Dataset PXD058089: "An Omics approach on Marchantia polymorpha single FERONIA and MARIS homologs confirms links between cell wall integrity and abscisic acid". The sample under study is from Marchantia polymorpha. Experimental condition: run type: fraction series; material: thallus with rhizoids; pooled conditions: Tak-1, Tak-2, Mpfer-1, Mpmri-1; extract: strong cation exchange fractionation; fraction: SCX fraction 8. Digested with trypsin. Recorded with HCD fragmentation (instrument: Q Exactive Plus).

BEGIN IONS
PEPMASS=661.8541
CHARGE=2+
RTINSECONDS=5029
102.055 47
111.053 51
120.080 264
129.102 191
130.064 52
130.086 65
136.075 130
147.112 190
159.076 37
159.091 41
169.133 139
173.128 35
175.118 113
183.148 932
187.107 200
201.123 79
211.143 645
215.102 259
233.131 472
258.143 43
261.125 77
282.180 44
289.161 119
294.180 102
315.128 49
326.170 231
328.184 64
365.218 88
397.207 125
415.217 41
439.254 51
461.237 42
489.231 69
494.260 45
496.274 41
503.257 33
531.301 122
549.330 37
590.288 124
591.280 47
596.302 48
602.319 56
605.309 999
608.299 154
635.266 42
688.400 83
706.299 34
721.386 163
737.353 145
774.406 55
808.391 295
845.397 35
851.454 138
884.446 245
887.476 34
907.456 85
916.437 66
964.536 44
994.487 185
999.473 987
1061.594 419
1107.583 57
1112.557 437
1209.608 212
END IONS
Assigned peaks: 605.309 (y10²⁺), 999.473 (y8), 183.148 (a2), 211.143 (b2), 1112.557 (y9), 120.080 (immonium F), 884.446 (y7), 326.170 (internal PID), 1209.608 (y10), 129.102 (y1-H2O), 147.112 (y1), 721.386 (y6), 608.299 (y5), 136.075 (immonium Y), 590.288 (y5-H2O), 294.180 (y2), 365.218 (y3), 489.231 (internal PIDY), 130.086 (y1-NH3), 602.319 (b5), 439.254 (b4), 315.128 (internal NEA), 596.302 (y10-H2O²⁺), 591.280 (y5-NH3), 102.055 (immonium E), 494.260 (y4)
What it could be:
1) IPIDYINEAFK [99%]
Elemental formula: C63H95N13O18; Calculated monoisotopic mass: 1321.6918 Da; Matched intensity: 62%; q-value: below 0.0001; Precursor neutral mass: 1321.694 Da